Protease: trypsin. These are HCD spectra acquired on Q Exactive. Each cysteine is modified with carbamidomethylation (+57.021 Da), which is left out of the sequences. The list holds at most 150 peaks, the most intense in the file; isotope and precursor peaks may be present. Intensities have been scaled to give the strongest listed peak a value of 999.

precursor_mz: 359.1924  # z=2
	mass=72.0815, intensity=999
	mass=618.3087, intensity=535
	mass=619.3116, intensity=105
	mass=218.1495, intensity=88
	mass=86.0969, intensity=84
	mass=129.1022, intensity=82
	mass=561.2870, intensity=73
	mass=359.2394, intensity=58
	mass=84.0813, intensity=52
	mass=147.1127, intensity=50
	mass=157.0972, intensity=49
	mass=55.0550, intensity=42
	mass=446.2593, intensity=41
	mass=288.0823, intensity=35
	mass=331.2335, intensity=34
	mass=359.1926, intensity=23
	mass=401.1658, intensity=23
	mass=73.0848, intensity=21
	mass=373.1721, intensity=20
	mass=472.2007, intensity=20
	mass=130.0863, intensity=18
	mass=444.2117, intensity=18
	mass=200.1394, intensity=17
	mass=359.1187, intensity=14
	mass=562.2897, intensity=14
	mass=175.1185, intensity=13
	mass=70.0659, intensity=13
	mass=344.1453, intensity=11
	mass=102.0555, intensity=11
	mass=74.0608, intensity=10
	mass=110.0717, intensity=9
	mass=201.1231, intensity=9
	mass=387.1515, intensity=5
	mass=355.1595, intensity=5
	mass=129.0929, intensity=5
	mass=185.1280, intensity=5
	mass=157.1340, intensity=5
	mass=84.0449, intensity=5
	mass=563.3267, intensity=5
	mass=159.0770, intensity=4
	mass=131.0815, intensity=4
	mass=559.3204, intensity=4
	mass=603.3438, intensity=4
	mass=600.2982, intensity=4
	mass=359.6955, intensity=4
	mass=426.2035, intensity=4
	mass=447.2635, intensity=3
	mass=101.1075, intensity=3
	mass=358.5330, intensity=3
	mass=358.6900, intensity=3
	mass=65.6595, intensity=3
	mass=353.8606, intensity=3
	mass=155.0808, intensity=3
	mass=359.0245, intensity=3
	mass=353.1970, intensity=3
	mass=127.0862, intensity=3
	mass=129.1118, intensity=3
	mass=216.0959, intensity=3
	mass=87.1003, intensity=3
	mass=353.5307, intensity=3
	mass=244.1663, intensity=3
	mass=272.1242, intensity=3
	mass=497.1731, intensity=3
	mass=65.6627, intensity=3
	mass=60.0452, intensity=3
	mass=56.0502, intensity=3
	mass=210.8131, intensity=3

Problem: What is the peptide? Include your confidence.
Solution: VGDDIAK
Match confidence: 99%
Other candidates: none found

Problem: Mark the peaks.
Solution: immonium V (72.0815), immonium V+i (73.0848), immonium K-NH3 (84.0813), immonium L/I (86.0969), immonium L/I+i (87.1003), immonium K (101.1075), a2 (129.1022), y1-NH3 (130.0863), y1 (147.1127), b2 (157.0972), IA-CO internal (157.1340), IA internal (185.1280), y2-H2O (200.1394), y2-NH3 (201.1231), y2 (218.1495), b3 (272.1242), GDD internal (288.0823), y3 (331.2335), DDI internal (344.1453), precursor^2 (359.1926), precursor^2+i (359.6955), b4 (387.1515), GDDI internal (401.1658), y4 (446.2593), y4+i (447.2635), y5 (561.2870), y5+i (562.2897), y6-H2O (600.2982), y6 (618.3087), y6+i (619.3116)